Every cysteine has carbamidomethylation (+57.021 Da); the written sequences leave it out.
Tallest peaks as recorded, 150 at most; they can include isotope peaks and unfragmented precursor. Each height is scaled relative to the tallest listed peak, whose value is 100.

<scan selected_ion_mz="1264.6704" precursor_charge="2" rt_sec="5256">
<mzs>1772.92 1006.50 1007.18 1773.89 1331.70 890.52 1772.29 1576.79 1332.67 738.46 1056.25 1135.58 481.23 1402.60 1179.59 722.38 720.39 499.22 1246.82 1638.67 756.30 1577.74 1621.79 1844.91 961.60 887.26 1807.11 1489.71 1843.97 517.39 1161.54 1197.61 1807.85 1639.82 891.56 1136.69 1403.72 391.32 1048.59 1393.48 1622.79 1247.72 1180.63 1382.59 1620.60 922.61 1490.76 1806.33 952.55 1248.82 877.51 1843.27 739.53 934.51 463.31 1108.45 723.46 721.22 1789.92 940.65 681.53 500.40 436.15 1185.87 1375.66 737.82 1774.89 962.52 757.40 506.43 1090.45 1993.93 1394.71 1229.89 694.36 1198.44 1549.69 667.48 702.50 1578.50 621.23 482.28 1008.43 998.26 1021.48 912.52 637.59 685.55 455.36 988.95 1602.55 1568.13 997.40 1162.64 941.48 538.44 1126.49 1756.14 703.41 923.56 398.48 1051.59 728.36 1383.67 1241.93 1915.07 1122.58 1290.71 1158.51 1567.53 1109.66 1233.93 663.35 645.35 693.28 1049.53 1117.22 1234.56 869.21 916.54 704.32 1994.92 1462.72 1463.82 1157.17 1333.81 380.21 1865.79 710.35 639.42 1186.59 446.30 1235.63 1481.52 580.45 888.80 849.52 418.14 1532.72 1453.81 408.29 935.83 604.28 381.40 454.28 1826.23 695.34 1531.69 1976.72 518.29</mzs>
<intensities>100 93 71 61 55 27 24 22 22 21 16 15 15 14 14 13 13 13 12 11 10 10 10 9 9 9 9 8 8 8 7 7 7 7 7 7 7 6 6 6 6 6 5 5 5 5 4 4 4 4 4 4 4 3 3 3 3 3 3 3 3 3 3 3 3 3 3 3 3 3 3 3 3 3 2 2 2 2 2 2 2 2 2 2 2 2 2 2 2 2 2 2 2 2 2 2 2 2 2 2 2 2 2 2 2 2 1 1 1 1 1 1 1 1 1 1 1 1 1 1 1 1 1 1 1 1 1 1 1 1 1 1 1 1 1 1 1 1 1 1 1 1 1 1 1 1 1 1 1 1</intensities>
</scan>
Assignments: 722.38 is y6 | 890.52 is y8 +PA | 961.60 is y9 +A | 1048.59 is y10 +S | 1135.58 is y11 +S | 1331.70 is y13 +PV | 1402.60 is y14 +A | 1489.71 is y15 +S | 1576.79 is y16 +S | 1772.92 is y18 +PV | 887.26 is y18²⁺ | 1843.97 is y19 +A | 922.61 is y19²⁺ | 1006.50 is y21²⁺ +PA | 1056.25 is y22²⁺ +V | 756.30 is b9 | 952.55 is b11 +PV | 1197.61 is b14 +SSA | 1638.67 is b19 | 499.22 is b6-H2O | 738.46 is b9-H2O | 934.51 is b11-H2O | 1021.48 is b12-H2O | 1108.45 is b13-H2O | 1179.59 is b14-H2O | 1375.66 is b16-H2O | 1549.69 is b18-H2O | 1621.79 is b19-NH3 | 500.40 is b6-H2O+i | 723.46 is y6+i | 739.53 is b9-H2O+i | 757.40 is b9+i | 891.56 is y8+i | 962.52 is y9+i | 1049.53 is y10+i | 1136.69 is y11+i | 1180.63 is b14-H2O+i | 1198.44 is b14+i | 1332.67 is y13+i | 1403.72 is y14+i | 1490.76 is y15+i | 1577.74 is y16+i | 1622.79 is b19-NH3+i | 1639.82 is b19+i | 1773.89 is y18+i | 1844.91 is y19+i
Rank 1: TGGTTVPAAPVSSAPVSSAPAPLDPFK(+6), high, 99%
Elemental formula: C107[13C]6H180N28O37
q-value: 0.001
Residues whose order the peaks leave open: T1-T5, P7-A8, P10-V11, P15-V16, P20-A21, P22-K27

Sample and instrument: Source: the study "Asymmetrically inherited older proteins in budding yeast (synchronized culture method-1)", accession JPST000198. The sample was taken from Saccharomyces cerevisiae. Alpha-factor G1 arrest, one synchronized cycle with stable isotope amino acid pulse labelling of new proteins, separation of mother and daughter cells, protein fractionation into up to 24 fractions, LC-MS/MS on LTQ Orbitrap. Experimental condition: material: mother cells; treatment: alpha-factor synchronization; time: one cell cycle after G1 release; fraction: fraction 9. The protease used was trypsin. Instrument of acquisition: LTQ Orbitrap. Fragment masses are of low resolution, good to about 0.5 m/z.